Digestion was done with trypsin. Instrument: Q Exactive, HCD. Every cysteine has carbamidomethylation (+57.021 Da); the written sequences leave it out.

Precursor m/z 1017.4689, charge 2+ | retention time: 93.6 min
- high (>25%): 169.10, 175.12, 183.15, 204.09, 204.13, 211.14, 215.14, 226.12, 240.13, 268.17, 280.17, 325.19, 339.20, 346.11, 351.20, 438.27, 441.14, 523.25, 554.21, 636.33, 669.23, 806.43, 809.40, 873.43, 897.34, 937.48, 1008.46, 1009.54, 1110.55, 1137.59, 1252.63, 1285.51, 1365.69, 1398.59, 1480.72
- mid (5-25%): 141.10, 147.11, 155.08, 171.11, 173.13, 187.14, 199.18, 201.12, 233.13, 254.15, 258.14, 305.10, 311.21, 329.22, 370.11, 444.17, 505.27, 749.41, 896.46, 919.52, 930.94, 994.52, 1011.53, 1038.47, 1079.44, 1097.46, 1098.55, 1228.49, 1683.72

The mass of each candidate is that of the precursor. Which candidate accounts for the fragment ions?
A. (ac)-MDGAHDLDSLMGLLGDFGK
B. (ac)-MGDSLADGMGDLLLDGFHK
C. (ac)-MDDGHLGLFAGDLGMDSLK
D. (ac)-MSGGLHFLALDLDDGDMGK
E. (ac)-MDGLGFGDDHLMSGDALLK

A

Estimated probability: 0.99
Annotation: 147.11 is y1 | 171.11 is internal GL | 173.13 is internal SL-CO | 201.12 is internal SL | 204.13 is y2 | 346.11 is b3 | 351.20 is y3 | 523.25 is y5 | 554.21 is b5 | 636.33 is y6 | 669.23 is b6 | 749.41 is y7 | 806.43 is y8 | 809.40 is y15^2+ | 873.43 is y17^2+ | 897.34 is b8 | 930.94 is y18^2+ | 937.48 is y9 | 1008.46 is prec-H2O^2+ | 1079.44 is b10-H2O | 1097.46 is b10 | 1137.59 is y11 | 1228.49 is b11 | 1252.63 is y12 | 1285.51 is b12 | 1365.69 is y13 | 1398.59 is b13 | 1480.72 is y14 | 1683.72 is b16